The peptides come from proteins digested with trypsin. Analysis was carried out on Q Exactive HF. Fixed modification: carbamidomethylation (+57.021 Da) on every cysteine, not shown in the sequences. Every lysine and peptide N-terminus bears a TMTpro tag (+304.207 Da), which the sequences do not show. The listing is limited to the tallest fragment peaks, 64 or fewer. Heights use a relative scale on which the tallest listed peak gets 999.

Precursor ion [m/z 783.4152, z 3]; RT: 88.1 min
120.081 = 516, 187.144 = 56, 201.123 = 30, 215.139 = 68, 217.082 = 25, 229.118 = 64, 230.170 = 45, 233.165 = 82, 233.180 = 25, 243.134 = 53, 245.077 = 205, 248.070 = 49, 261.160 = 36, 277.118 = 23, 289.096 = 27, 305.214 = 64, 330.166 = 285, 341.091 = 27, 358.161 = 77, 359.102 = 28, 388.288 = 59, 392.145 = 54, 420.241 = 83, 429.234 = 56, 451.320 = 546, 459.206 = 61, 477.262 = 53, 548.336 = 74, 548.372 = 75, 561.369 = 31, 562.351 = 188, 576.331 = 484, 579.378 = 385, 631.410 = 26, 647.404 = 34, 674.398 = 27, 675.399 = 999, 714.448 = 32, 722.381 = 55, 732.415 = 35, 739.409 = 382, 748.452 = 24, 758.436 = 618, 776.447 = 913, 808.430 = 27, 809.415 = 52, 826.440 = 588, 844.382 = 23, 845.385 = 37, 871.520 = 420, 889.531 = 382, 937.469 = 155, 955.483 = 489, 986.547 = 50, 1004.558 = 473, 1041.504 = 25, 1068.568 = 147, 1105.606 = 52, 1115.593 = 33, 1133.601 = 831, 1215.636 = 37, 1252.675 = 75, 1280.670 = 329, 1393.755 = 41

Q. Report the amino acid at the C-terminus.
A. It is lysine (K).

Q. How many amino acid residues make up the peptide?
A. The peptide has 15 residues.

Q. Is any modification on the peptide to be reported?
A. Nope.

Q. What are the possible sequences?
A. DGVVTIDEFIESCQK
Estimated confidence: firm, 99%

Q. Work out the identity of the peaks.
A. F immonium at 120.081; internal TI-CO at 187.144; internal VT at 201.123; internal TI at 215.139; internal ES at 217.082; internal ID at 229.118; internal FI-CO at 233.165; internal IE at 243.134; internal DE at 245.077; internal SC at 248.070; internal FI at 261.160; internal EF at 277.118; internal CQ at 289.096; cleaved tag at 305.214; internal TID at 330.166; internal IDE at 358.161; internal DEF at 392.145; b1+ at 420.241; internal VTID at 429.234; y1+ at 451.320; internal TIDE at 459.206; b2+ at 477.262; a3+ at 548.336; y2-H2O+ at 561.369; y2-NH3+ at 562.351; b3+ at 576.331; y2+ at 579.378; a4+ at 647.404; b4+ at 675.399; y3-NH3+ at 722.381; y3+ at 739.409; a5+ at 748.452; b5-H2O+ at 758.436; b5+ at 776.447; y4-H2O+ at 808.430; y4-NH3+ at 809.415; y4+ at 826.440; b6-H2O+ at 871.520; b6+ at 889.531; y5-H2O+ at 937.469; y5+ at 955.483; b7-H2O+ at 986.547; b7+ at 1004.558; y6+ at 1068.568; a8+ at 1105.606; b8-H2O+ at 1115.593; b8+ at 1133.601; y7+ at 1215.636; a9+ at 1252.675; b9+ at 1280.670; b10+ at 1393.755

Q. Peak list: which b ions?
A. b1, b2, b3, b4, b5, b6, b7, b8, b9 and b10.

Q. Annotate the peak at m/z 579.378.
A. m/z 579.378, ion y2+, the last 2 residues (QK), charge 1+.